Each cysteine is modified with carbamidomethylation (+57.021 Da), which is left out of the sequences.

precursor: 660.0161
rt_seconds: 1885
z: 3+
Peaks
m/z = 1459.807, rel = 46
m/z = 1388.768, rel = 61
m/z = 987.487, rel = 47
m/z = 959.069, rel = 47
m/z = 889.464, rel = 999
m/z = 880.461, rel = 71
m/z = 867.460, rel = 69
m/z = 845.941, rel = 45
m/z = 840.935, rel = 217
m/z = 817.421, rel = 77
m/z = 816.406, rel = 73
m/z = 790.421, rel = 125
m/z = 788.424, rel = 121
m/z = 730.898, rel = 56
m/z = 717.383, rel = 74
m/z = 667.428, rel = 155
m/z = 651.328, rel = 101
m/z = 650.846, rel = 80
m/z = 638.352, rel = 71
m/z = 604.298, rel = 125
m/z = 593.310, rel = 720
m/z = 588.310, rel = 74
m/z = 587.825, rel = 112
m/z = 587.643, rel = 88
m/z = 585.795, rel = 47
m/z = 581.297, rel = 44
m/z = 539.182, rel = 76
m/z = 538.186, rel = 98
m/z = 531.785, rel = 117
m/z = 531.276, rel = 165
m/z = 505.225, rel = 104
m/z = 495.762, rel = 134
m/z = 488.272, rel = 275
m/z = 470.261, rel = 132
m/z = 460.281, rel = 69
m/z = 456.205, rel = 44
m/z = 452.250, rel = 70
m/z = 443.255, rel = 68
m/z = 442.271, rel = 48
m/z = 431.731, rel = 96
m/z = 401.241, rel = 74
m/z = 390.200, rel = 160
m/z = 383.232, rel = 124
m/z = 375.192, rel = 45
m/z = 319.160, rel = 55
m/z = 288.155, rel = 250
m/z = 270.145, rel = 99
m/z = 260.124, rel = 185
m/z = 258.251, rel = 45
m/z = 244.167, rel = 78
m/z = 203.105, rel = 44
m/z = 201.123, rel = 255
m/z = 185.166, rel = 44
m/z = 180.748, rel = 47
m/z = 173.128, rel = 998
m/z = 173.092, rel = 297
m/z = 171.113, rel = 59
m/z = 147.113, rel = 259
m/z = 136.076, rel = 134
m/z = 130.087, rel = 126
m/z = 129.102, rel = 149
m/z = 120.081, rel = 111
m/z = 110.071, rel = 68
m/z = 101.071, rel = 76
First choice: SIPTHREIQQALVDAGDK
How sure: 99%
Modifications: none
Elemental formula: C84H140N26O29
Precursor mass error: -0.7 ppm
Share of listed intensity explained: 53%
Cleavages seen: 11 of 17
Organism: Homo sapiens
Neutral mass: 1977.026 Da
Peak annotations: 101.071 (imm Q), 110.071 (imm H), 129.102 (y1-H2O+), 130.087 (y1-NH3+), 147.113 (y1+), 173.128 (a2+), 201.123 (b2+), 319.160 (y3+), 390.200 (y4+), 505.225 (y5+), 531.785 (b9++), 593.310 (y16+++), 604.298 (y6+), 717.383 (y7+), 788.424 (y8+), 790.421 (y14++), 840.935 (y15++), 880.461 (y16-H2O++), 889.464 (y16++)

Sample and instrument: The sample under study is from Homo sapiens. The proteins had been digested by trypsin. MS/MS fragmentation: HCD.